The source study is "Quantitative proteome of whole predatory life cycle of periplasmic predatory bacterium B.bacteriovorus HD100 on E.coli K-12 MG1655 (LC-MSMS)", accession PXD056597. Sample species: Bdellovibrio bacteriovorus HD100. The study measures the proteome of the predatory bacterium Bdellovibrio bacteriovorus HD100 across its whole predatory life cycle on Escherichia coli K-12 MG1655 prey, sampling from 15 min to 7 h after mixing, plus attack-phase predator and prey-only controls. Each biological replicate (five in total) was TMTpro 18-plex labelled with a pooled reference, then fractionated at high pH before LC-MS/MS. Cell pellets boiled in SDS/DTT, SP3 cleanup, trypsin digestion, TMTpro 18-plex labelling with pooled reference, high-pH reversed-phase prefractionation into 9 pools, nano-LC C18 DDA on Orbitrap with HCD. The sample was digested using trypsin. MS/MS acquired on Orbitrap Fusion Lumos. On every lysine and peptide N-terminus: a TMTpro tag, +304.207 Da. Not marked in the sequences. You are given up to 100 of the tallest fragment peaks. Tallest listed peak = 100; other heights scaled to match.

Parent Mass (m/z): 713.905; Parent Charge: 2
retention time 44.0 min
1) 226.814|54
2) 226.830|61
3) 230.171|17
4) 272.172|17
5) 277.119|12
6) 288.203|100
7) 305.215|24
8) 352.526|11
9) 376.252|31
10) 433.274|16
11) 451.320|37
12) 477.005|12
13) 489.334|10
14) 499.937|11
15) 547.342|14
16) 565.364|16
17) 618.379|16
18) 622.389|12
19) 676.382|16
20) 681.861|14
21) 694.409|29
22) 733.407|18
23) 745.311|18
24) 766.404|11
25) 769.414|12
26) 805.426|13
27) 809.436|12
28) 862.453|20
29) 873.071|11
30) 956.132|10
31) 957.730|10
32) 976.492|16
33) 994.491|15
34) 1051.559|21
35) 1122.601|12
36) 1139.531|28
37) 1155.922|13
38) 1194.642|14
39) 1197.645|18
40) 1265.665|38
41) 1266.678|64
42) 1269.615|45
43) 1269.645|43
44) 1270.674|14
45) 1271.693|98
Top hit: ALEDENK [99%]
Chemical formula: C49[13C]14H105N11[15N]4O21
Monoisotopic mass: 1425.7961 Da
Explained intensity: 23%
Cleavages seen: 6 of 6
Protein match: Cell wall surface anchor family protein (Bd3182, Q6MIH5)
Taxon: Bdellovibrio bacteriovorus
Observed mass: 1425.795 Da
Residues whose order the peaks leave open: none
Peak assignments: whole tag = 305.215, b1 = 376.252, y1 = 451.320, b2 = 489.334, y2 = 565.364, b3 = 618.379, y3 = 694.409, b4 = 733.407, y4 = 809.436, b5 = 862.453, b6 = 976.492, y6 = 1051.559